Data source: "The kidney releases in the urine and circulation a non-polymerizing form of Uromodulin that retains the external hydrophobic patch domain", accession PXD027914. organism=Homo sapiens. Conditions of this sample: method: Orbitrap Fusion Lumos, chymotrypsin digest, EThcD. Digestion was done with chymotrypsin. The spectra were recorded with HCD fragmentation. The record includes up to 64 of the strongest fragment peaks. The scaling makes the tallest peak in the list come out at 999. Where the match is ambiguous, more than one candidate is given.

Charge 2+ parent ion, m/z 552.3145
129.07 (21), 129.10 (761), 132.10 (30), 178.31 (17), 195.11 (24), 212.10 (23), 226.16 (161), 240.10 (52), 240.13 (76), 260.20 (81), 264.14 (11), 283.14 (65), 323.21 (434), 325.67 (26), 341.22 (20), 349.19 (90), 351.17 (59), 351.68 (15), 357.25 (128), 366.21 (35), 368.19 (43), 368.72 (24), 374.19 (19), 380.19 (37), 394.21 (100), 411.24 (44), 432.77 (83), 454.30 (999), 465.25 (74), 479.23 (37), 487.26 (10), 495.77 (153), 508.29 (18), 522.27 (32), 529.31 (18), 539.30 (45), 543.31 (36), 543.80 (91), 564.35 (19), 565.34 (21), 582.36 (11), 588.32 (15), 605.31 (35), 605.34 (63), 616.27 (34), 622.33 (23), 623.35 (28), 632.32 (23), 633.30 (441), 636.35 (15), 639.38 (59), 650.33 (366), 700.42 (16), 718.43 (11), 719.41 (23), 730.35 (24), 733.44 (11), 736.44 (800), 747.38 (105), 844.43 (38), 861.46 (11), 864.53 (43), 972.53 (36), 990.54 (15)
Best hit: (-17.03)-QQKPGQPPKL [high, 99%]
Modifications: cyclisation to pyroglutamate on the N-terminus
Chemical formula: C50H82N14O14
Monoisotopic mass: 1102.6135 Da
Backbone bonds with an ion: 8 of 9
Protein: Immunoglobulin kappa variable 4-1 (IGKV4-1, P06312)
Species: Homo sapiens
Observed mass: 1102.614 Da
Stretches of unproven order: Q1-Q2
Annotation: 454.30 (y4); 736.44 (y7); 633.30 (b6-NH3); 323.21 (internal PPK); 650.33 (b6); 226.16 (internal KP); 357.25 (y3); 747.38 (b7); 543.80 (precursor-NH3²⁺); 432.77 (y8²⁺); 260.20 (y2); 465.25 (b4); 283.14 (internal PGQ); 605.34 (internal PGQPPK); 351.17 (b3-NH3); 639.38 (y6); 240.10 (b2); 411.24 (internal QKPG); 368.19 (b3); 864.53 (y8); 844.43 (b8); 380.19 (internal PGQP); 543.31 (precursor-H2O²⁺); 972.53 (b9); 522.27 (b5); 132.10 (y1); 325.67 (b6²⁺); 730.35 (b7-NH3); 368.72 (y7²⁺); 195.11 (internal PP); 212.10 (a2); 719.41 (y7-NH3); 632.32 (b6-H2O); 622.33 (a6); 565.34 (y5-NH3); 374.19 (b7²⁺); 582.36 (y5)